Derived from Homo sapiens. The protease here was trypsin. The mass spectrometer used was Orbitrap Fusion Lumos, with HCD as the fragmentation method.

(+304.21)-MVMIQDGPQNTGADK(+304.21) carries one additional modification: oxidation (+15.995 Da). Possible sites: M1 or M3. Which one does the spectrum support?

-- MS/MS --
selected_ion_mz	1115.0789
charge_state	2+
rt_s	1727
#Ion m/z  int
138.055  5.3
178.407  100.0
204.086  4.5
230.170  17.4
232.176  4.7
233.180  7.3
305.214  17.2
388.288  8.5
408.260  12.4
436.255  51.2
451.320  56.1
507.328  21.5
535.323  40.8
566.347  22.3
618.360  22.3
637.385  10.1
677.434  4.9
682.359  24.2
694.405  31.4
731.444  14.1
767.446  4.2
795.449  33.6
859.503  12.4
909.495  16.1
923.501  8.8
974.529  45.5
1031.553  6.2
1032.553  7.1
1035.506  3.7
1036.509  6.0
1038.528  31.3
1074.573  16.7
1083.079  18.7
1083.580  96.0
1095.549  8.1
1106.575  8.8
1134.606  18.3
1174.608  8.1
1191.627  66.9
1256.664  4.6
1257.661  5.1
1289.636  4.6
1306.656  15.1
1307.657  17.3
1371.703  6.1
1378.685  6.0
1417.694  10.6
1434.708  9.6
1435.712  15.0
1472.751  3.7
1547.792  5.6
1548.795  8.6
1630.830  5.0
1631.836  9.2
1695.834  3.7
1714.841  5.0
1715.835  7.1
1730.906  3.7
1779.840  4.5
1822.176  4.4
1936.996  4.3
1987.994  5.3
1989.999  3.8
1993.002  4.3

Putting the modification on M3 matches b1 at 436.255 and b2 at 535.323; putting it on M1 does not. The modification lies on M3, hence (+304.21)-MVM(+15.99)IQDGPQNTGADK(+304.21).

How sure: near certain, 99%
What each peak is: cleaved tag 305.21; a1 408.26; b1 436.26; y1 451.32; a2 507.33; b2 535.32; y2 566.35; b3-CH4SO 618.36; y3 637.39; b3 682.36; y4 694.41; b4-CH4SO 731.44; a4 767.45; b4 795.45; b5-CH4SO 859.50; y6 909.50; b5 923.50; b6-CH4SO 974.53; b7-CH4SO 1031.55; b7-CH4SO isotope 1032.55; b6 1038.53; p-CH4SO^2 1083.08; b7 1095.55; p-NH3^2 1106.58; y8 1134.61; y9 1191.63; b9-CH4SO 1256.66; b9-CH4SO isotope 1257.66; y10-NH3 1289.64; y10 1306.66; y10 isotope 1307.66; b10 1434.71; b10 isotope 1435.71; y12 1547.79; y12 isotope 1548.80; y13-CH4SO 1630.83; y13-CH4SO isotope 1631.84; b14-CH4SO 1714.84; b14-CH4SO isotope 1715.84